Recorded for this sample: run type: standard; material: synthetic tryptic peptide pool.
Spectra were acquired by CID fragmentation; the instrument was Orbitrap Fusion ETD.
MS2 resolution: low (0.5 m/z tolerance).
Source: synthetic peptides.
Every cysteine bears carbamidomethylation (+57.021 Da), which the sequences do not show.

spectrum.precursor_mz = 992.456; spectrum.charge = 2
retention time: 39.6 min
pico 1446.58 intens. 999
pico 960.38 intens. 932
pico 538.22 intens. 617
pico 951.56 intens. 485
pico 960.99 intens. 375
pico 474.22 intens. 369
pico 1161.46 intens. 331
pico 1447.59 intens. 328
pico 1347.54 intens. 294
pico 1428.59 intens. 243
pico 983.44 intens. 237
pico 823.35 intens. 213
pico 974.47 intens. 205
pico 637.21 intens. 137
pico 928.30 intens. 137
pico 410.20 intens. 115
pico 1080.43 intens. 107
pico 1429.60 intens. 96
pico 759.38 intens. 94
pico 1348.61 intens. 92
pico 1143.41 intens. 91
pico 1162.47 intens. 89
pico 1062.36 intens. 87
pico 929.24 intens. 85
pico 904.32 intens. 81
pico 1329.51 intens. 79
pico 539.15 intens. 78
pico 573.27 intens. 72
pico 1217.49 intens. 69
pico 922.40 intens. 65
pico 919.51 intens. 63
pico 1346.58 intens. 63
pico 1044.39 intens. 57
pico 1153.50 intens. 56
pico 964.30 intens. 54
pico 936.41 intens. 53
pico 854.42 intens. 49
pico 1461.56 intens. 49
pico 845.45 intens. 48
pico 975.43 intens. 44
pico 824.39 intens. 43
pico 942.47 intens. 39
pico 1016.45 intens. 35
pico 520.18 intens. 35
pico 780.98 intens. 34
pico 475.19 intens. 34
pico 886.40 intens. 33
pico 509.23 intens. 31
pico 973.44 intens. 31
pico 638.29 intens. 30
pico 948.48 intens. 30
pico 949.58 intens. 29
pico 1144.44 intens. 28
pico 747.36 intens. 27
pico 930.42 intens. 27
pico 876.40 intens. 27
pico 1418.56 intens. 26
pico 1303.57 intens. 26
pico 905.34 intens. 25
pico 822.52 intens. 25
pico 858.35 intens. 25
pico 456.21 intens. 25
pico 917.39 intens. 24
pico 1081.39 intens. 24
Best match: EFFVDEHSAVWVPM[+15.9949]M[+15.9949]K - 99%
Modified residues: oxidation on M14 and oxidation on M15
Chemical formula: C91H130N20O26S2
Calculated mass: 1982.8907 Da
Matched intensity: 58%
Bonds covered: 11 of 15
Precursor neutral mass: 1982.897 Da
Stretches of unproven order: S8-A9, P13-K16
Ions assigned: 538.22: y4, 637.21: y5, 823.35: y6, 922.40: y7, 1080.43: y9, 1217.49: y10, 1346.58: y11, 1461.56: y12, 780.98: y13++, 854.42: y14++, 928.30: y15++, 904.32: b7, 1062.36: b9, 1161.46: b10, 1347.54: b11, 1446.58: b12, 520.18: y4-H2O, 886.40: b7-H2O, 973.44: b8-H2O, 1044.39: b9-H2O, 1143.41: b10-H2O, 1428.59: b12-H2O, 876.40: a7, 983.44: precursor-H2O++, 539.15: y4 isotope, 824.39: y6 isotope, 1081.39: y9 isotope, 1144.44: b10-H2O isotope, 1162.47: b10 isotope, 1348.61: b11 isotope, 1429.60: b12-H2O isotope, 1447.59: b12 isotope